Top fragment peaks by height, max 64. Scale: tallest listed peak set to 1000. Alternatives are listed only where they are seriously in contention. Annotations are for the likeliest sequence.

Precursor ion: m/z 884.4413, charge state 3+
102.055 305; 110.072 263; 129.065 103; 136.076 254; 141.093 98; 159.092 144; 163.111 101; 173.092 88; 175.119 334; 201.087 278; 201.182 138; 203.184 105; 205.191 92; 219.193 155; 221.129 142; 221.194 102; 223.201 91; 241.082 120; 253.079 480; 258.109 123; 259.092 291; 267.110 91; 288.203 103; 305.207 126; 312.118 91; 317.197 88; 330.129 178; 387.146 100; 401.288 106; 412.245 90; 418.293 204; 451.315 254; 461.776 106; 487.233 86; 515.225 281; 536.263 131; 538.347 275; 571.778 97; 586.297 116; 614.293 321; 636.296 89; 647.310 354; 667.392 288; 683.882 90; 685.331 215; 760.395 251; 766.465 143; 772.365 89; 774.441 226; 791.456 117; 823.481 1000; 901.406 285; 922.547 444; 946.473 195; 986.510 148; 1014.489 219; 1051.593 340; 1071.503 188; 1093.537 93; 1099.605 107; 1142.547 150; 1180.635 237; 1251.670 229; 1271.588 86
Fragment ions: imm E at 102.055; imm H at 110.072; int. GA at 129.065; int. AE-CO at 173.092; y1+ at 175.119; int. AE at 201.087; a2+ at 221.129; int. EE-H2O at 241.082; int. GAE at 258.109; int. EE at 259.092; int. EH at 267.110; y2+ at 288.203; int. AEE-H2O at 312.118; int. AEE at 330.129; y3+ at 401.288; y7++ at 412.245; y8++ at 461.776; a4+ at 487.233; b4+ at 515.225; b10++ at 536.263; y4+ at 538.347; b11++ at 571.778; a5+ at 586.297; b5+ at 614.293; b12++ at 636.296; y5+ at 667.392; b6+ at 685.331; y6+ at 766.465; b7+ at 772.365; y7+ at 823.481; b8+ at 901.406; y8+ at 922.547; b9+ at 1014.489; y9+ at 1051.593; b10+ at 1071.503; b11+ at 1142.547; y10+ at 1180.635; y11+ at 1251.670; b12+ at 1271.588
Peptide: TFEHVASEIGAEEAEEVGVEHLLR - confident
Modifications: none; Calculated monoisotopic mass: 2650.2875 Da; Error: +5.5 ppm; Share of listed intensity explained: 66%; Species: Penaeus vannamei; Observed mass: 2650.302 Da; Residues whose order the peaks leave open: T1-H4

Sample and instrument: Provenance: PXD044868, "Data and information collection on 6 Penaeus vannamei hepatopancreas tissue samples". Source organism: Penaeus vannamei. Conditions of this sample: material: hepatopancreas; treatment: white spot syndrome virus infection; time: 12 h post infection. Proteolysis was carried out with trypsin. MS used: Q Exactive HF.